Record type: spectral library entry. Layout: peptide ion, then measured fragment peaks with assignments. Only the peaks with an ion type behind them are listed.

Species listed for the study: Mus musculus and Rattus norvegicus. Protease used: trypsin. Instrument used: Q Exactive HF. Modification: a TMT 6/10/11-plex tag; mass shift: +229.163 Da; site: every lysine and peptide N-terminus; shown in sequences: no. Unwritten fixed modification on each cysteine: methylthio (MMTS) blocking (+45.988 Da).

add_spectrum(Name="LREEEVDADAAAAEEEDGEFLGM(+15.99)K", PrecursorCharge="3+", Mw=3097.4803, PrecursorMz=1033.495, data=[(120.080,14,"Imm-F"),(143.081,8,"internal AA"),(159.075,6,"internal DA-CO"),(187.070,13,"internal DA"),(201.085,6,"internal AE"),(230.169,46,"cleaved tag"),(241.080,13,"internal EE-H2O"),(259.091,8,"internal EE"),(302.096,9,"internal DAD"),(315.257,7,"a1"),(343.252,6,"b1"),(376.273,27,"y1"),(379.221,9,"b4++"),(443.742,18,"b5++"),(459.310,13,"y2-CH4SO"),(482.325,7,"b2-NH3"),(516.331,51,"y3-CH4SO"),(523.308,8,"y2"),(550.789,76,"b7++"),(580.329,51,"y3"),(586.308,7,"b8++"),(611.368,9,"b3-NH3"),(629.415,19,"y4-CH4SO"),(643.821,100,"b9++"),(679.339,44,"b10++"),(693.412,22,"y4"),(714.858,56,"b11++"),(740.410,13,"b4-NH3"),(750.376,47,"b12++"),(757.437,6,"b4"),(776.482,16,"y5-CH4SO"),(785.895,28,"b13++"),(840.479,19,"y5"),(850.416,25,"b14++"),(869.451,13,"b5-NH3"),(886.477,10,"b5"),(914.936,17,"b15++"),(962.545,13,"y7-CH4SO"),(979.456,14,"b16++"),(985.548,6,"b6"),(1012.163,10,"precursor-CH4SO+++"),(1012.495,21,"precursor-CH4SO+++ isotope"),(1026.543,15,"y7"),(1036.970,28,"b17++"),(1065.480,7,"b18++"),(1077.569,7,"y8-CH4SO"),(1100.574,17,"b7"),(1130.002,21,"b19++"),(1141.569,12,"y8"),(1203.535,9,"b20++"),(1206.614,5,"y9-CH4SO"),(1260.079,7,"b21++"),(1270.612,10,"y9"),(1286.635,18,"b9"),(1357.669,5,"b10"),(1399.652,9,"y10"),(1428.706,8,"b11"),(1499.746,9,"b12"),(1528.696,6,"y11")])
Reliability: confident, 99%